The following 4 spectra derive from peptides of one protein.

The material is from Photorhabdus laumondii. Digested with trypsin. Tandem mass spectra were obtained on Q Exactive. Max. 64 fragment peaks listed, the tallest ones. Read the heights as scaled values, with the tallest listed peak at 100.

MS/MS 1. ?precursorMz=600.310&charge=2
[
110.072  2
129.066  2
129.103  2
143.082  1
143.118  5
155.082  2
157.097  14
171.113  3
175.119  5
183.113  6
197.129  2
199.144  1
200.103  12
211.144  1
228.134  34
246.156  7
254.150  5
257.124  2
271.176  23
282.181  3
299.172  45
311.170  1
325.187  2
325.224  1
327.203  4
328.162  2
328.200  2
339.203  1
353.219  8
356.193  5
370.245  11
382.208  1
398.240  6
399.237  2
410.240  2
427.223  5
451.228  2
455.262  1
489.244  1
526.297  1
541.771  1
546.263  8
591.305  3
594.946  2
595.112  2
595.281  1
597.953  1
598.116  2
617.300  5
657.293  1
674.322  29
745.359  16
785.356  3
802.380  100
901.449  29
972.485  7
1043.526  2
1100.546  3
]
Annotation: 175.119 = y1, 246.156 = y2, 489.244 = y4, 546.263 = y5, 617.300 = y6, 674.322 = y7, 745.359 = y8, 802.380 = y9, 901.449 = y10, 451.228 = y10++, 972.485 = y11, 1043.526 = y12, 1100.546 = y13, 157.097 = b2, 228.134 = b3, 299.172 = b4, 398.240 = b5, 455.262 = b6, 526.297 = b7, 657.293 = y7-NH3, 785.356 = y9-NH3, 541.771 = y13-H2O++, 129.103 = a2, 271.176 = a4, 370.245 = a5, 591.305 = parent-H2O++, 129.066 = internal GA, 143.082 = internal AA, 143.118 = internal AV-CO, 171.113 = internal AV, 200.103 = internal GAA, 257.124 = internal GAGA, 399.237 = b5 iso1
Sequences that fit: {"VGAAVGAGAGNEAR": 0.99}

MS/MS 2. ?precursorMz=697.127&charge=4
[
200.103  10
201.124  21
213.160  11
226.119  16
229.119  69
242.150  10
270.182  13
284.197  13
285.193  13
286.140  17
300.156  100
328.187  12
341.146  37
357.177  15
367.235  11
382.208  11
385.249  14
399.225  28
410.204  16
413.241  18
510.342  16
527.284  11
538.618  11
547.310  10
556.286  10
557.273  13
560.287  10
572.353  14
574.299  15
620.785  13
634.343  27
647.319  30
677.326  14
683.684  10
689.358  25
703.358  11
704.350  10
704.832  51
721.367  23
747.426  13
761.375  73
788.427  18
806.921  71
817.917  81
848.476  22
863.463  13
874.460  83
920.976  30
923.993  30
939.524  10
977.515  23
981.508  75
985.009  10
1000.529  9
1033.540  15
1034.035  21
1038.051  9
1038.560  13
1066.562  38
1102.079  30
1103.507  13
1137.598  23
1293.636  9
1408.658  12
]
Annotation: 572.353 = y5, 788.427 = y7, 560.287 = y10++, 1293.636 = y12, 647.319 = y12++, 1408.658 = y13, 704.832 = y13++, 761.375 = y14++, 817.917 = y15++, 874.460 = y16++, 923.993 = y17++, 981.508 = y18++, 1038.051 = y19++, 1066.562 = y20++, 1102.079 = y21++, 1137.598 = y22++, 229.119 = b2, 300.156 = b3, 413.241 = b4, 939.524 = b10, 201.124 = a2, 385.249 = a4, 200.103 = internal AAG, 213.160 = internal LV, 242.150 = internal LQ, 270.182 = internal GVL, 284.197 = internal ALV, 286.140 = internal GID, 328.187 = internal IDV, 357.177 = internal AGID, 399.225 = internal DALV, 1038.560 = y19++ iso1
Sequences that fit: {"IDALVAAGIDVLLIDSSHGHSEGVLQR": 0.99}

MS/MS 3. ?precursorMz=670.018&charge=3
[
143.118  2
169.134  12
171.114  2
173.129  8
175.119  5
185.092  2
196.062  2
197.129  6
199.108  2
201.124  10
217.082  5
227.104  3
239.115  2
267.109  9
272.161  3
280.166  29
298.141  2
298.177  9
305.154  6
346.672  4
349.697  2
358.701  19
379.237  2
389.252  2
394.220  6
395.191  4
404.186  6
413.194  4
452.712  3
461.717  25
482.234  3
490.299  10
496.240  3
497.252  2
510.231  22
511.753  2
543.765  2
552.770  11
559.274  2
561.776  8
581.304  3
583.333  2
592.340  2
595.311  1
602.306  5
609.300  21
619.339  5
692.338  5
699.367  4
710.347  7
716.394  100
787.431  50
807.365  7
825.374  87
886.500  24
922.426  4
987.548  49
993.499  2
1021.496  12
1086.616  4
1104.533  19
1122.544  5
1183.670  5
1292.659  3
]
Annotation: 175.119 = y1, 389.252 = y3, 490.299 = y4, 619.339 = y5, 716.394 = y6, 358.701 = y6++, 787.431 = y7, 394.220 = y7++, 886.500 = y8, 987.548 = y9, 1086.616 = y10, 1183.670 = y11, 592.340 = y11++, 267.109 = b2, 510.231 = b5, 609.300 = b6, 305.154 = b6++, 710.347 = b7, 825.374 = b8, 413.194 = b8++, 922.426 = b9, 461.717 = b9++, 1021.496 = b10, 1122.544 = b11, 561.776 = b11++, 1292.659 = b13, 699.367 = y6-NH3, 349.697 = y6-H2O++, 583.333 = y11-H2O++, 692.338 = b7-H2O, 346.672 = b7-H2O++, 807.365 = b8-H2O, 404.186 = b8-H2O++, 452.712 = b9-H2O++, 1104.533 = b11-H2O, 552.770 = b11-H2O++, 239.115 = a2, 482.234 = a5, 581.304 = a6, 993.499 = a10, 143.118 = internal VA-CO, 169.134 = internal PV-CO, 171.114 = internal VA, 173.129 = internal VT-CO, 197.129 = internal PV, 199.108 = internal PE-CO, 201.124 = internal VT, 217.082 = internal ES, 227.104 = internal PE, 272.161 = internal TVA, 280.166 = internal PVT-H2O, 298.141 = internal APE, 298.177 = internal PVT
Sequences that fit: {"HESGVVTDPVTVAPETTLR": 0.99}

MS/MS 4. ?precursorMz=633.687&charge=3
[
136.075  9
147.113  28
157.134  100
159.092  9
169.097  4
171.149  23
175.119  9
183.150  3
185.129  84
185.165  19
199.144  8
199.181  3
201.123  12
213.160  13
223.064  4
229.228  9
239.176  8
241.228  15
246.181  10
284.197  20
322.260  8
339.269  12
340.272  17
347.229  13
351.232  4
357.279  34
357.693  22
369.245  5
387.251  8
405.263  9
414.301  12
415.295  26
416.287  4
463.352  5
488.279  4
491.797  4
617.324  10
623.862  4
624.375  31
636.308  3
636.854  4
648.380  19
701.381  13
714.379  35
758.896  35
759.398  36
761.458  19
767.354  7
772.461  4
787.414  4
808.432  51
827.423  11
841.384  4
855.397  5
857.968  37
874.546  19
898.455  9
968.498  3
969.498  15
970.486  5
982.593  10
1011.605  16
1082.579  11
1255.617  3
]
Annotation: 147.113 = y1, 246.181 = y2, 347.229 = y3, 648.380 = y6, 761.458 = y7, 874.546 = y8, 1011.605 = y9, 636.854 = y11++, 701.381 = y12++, 758.896 = y13++, 808.432 = y14++, 857.968 = y15++, 185.129 = b2, 284.197 = b3, 157.134 = a2, 171.149 = internal VV-CO, 185.165 = internal LV-CO, 199.144 = internal VV, 201.123 = internal TV, 213.160 = internal LV, 759.398 = y13++ iso1
Sequences that fit: {"ALVVDENFHLLGMITVK": 0.99}

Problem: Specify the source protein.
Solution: Inosine-5'-monophosphate dehydrogenase (guaB, A0A6L9JFE6).

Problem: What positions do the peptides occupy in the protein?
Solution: HESGVVTDPVTVAPETTLR (89-107), ALVVDENFHLLGMITVK (183-199), VGAAVGAGAGNEAR (220-233), IDALVAAGIDVLLIDSSHGHSEGVLQR (234-260).

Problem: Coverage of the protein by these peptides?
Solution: The protein has 488 residues and they cover 77 of them (16%).